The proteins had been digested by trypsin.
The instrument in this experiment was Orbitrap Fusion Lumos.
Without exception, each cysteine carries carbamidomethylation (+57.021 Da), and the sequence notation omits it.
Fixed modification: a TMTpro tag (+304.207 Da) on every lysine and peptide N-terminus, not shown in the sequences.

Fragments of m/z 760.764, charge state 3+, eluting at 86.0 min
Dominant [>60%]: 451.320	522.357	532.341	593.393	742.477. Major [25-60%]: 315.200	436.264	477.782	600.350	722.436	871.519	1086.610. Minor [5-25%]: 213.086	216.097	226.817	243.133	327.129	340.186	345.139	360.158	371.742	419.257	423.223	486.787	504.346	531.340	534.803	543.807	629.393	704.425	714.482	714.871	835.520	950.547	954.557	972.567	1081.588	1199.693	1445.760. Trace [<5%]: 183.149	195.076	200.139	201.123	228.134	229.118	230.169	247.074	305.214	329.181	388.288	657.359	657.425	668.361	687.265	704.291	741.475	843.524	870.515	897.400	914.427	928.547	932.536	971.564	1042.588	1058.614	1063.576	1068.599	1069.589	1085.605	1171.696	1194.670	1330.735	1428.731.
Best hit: NLPIETNIMDLEAAK
Match confidence: 99%
Mods: only the fixed ones; Formula: C88[13C]14H172N20[15N]4O31S; Matched intensity: 73%; Bond coverage: 14 of 14
Peaks accounted for: int. NI-CO = 200.139, int. DL-CO = 201.123, int. TN = 216.097, int. NI = 228.134, int. DL = 229.118, int. IE = 243.133, int. MD = 247.074, intact tag = 305.214, int. ETN-H2O = 327.129, int. TNI = 329.181, int. PIE = 340.186, int. ETN = 345.139, int. IMD = 360.158, b1 = 419.257, y1 = 451.320, a2 = 504.346, y2 = 522.357, b2 = 532.341, y3 = 593.393, b3 = 629.393, int. PIETNI = 668.361, y4-H2O = 704.425, a4 = 714.482, y4 = 722.436, b4 = 742.477, y5 = 835.520, a5 = 843.524, b5 = 871.519, y6-H2O = 932.536, y6 = 950.547, b6-H2O = 954.557, b6 = 972.567, a7 = 1058.614, y7-H2O = 1063.576, b7-H2O = 1068.599, b7-NH3 = 1069.589, y7 = 1081.588, b7 = 1086.610, a8 = 1171.696, y8 = 1194.670, b8 = 1199.693, b9 = 1330.735, b10-NH3 = 1428.731, b10 = 1445.760